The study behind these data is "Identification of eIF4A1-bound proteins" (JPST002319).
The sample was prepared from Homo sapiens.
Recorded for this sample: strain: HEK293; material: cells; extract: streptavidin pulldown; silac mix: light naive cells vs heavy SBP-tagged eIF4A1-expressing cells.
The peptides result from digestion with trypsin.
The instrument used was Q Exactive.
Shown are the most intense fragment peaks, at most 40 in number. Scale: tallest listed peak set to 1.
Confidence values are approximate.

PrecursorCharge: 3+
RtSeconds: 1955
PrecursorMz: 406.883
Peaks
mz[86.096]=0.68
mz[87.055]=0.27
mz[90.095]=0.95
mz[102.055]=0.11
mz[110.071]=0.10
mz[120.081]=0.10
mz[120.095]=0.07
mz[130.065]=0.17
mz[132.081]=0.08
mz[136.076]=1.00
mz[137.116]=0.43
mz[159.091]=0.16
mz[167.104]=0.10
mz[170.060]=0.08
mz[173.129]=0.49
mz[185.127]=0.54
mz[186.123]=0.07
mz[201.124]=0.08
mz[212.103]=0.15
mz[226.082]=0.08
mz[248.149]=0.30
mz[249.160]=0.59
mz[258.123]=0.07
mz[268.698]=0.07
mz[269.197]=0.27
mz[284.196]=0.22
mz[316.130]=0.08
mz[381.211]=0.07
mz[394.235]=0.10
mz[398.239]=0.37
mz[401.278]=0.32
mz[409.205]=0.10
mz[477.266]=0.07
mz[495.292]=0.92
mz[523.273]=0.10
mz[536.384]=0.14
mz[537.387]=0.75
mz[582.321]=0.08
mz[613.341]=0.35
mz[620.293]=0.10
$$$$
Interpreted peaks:
y1	185.127
y2	284.196
y3	398.239
y4	495.292
y4^2	248.149
y5	582.321
b3	394.235
b4	523.273
y3-NH3	381.211
b5-NH3	620.293
imm(N)	87.055
imm(E)	102.055
imm(W)	159.091
Likeliest peptide: K[Label:13C(6)15N(2)]AWENSPNVR[Label:13C(6)15N(4)], confident
Modified residues: a heavy SILAC label on K1 and a heavy SILAC label on R10 | Formula: C40[13C]12H81N11[15N]6O16 | Bonds covered: 7 of 9 | Source protein: Protein PRRC2C (PRRC2C, Q9Y520) | Residues the ladder does not order: K1-W3